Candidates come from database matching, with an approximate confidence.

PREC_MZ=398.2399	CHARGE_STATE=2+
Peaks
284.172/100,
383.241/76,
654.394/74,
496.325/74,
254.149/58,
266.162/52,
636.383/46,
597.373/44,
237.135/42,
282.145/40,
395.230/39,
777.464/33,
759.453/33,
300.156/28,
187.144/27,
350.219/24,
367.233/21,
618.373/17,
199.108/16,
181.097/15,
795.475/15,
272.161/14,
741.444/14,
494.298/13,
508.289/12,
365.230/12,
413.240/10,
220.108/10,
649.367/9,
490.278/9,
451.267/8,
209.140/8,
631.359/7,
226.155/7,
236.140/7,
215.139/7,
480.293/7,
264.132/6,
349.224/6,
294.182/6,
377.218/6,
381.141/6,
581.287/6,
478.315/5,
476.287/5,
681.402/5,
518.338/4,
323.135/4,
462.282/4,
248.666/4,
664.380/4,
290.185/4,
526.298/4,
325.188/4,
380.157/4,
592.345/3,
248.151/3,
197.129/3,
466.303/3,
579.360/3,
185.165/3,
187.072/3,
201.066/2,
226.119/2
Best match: [Formyl]-IGTIVHK - 90%
Formula: C36H62N10O10 | Explained intensity: 72% | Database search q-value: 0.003 | Source protein: Small ribosomal subunit protein eS4B (RPS4B, P0CX36) | Position in protein: 192-198 | Organism: Saccharomyces cerevisiae | Residues the ladder does not order: none
Fragment annotation:
284.17 → y2
383.24 → y3
654.39 → y6
496.33 → y4
266.16 → y2-H2O
636.38 → y6-H2O
597.37 → y5
237.14 → VH internal
282.15 → b3-H2O
395.23 → b4-H2O
300.16 → b3
187.14 → TI-CO internal
350.22 → IVH internal
199.11 → b2
181.10 → b2-H2O
795.48 → precursor
272.16 → a3
494.30 → b5-H2O
365.23 → y3-H2O
413.24 → b4
649.37 → b6
451.27 → TIVH internal
209.14 → VH-CO internal
631.36 → b6-H2O
215.14 → TI internal
478.32 → y4-H2O
248.67 → y4^2+
290.19 → y5-H2O^2+
325.19 → b6^2+
197.13 → TI-H2O internal
579.36 → y5-H2O

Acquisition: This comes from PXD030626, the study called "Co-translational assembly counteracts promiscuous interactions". Sample organism: Saccharomyces cerevisiae. Experimental condition: material: affinity pull-down eluate. Proteolysis was carried out with trypsin. For these measurements the instrument was Orbitrap Fusion Lumos. Multiply charged fragments may be listed at their singly charged m/z, since the data were charge-deconvoluted.